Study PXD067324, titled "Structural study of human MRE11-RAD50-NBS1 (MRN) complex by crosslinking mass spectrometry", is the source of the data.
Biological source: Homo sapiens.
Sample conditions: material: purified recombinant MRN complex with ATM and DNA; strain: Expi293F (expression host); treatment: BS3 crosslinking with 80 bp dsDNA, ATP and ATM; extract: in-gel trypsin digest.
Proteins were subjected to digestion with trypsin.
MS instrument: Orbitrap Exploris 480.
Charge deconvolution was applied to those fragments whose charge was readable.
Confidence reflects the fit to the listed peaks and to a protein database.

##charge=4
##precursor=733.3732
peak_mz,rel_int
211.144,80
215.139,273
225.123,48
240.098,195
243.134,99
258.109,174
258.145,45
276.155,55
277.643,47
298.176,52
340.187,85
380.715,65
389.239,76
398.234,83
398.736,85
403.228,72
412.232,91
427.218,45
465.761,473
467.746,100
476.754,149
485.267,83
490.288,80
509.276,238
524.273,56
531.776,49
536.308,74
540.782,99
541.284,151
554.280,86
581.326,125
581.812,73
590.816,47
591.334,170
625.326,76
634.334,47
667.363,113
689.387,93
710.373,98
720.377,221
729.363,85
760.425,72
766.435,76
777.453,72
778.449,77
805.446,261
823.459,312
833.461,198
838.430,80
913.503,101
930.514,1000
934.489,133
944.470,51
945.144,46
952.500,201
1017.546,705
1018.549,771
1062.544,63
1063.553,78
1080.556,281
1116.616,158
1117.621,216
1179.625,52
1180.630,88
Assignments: 554.28 is y_4 | 277.64 is y_4(2+) | 667.36 is y_5 +I | 766.44 is y_6 +V | 913.50 is y_7 +F | 258.15 is b_2 +(cam)-VT | 729.36 is b_12(2+)
Top hit: (cam)-VTMLRPKEDENSWFNLFVIHQNR - outside chance, 15% or VTMLRPK(cam)EDENSWFNLFVIHQNR - outside chance, 10%
Same sequence; the site is what is uncertain.
Observed mass: 2929.464 Da